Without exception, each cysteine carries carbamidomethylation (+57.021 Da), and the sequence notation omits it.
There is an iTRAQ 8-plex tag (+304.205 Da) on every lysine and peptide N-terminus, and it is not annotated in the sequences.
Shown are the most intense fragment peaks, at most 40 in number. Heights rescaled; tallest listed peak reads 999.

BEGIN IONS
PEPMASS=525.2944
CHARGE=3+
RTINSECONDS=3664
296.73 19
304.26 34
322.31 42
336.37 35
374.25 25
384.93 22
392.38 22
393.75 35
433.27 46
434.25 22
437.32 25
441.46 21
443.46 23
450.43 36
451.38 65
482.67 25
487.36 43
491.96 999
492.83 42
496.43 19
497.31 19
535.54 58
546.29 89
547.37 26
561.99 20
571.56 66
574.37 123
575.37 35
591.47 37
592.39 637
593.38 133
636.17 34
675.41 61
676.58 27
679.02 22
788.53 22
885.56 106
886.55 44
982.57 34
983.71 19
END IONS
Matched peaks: 304.26: y2, 392.38: b1, 393.75: b5^2+, 433.27: y3, 443.46: y7^2+, 450.43: b6^2+, 487.36: b2-H2O, 491.96: y8^2+, 535.54: y9^2+, 546.29: y4, 547.37: y4 M+1, 571.56: b8^2+, 574.37: b3-H2O, 575.37: b3-H2O M+1, 592.39: b3, 593.38: b3 M+1, 675.41: y5, 676.58: y5 M+1, 788.53: y6, 885.56: y7, 886.55: y7 M+1, 982.57: y8, 983.71: y8 M+1
Leading candidate: SLSPPLELEER
Confidence: 0.99
Competing matches: none in contention
PTMs: only the fixed ones | Formula: C62[13C]7H116N17[15N]O23 | Theoretical neutral mass: 1572.8666 Da | Neutral mass: 1572.861 Da

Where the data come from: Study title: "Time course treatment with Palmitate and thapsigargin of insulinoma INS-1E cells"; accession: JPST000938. Species of origin: Rattus rattus. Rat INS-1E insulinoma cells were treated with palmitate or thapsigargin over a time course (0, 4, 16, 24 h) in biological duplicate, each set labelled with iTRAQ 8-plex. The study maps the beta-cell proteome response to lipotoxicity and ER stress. Sample conditions: material: INS-1E insulinoma cells; strain: INS-1E. Peptides were generated by digestion with trypsin. Acquisition: CID on LTQ Orbitrap Velos. Fragment m/z values are accurate only to about 0.5.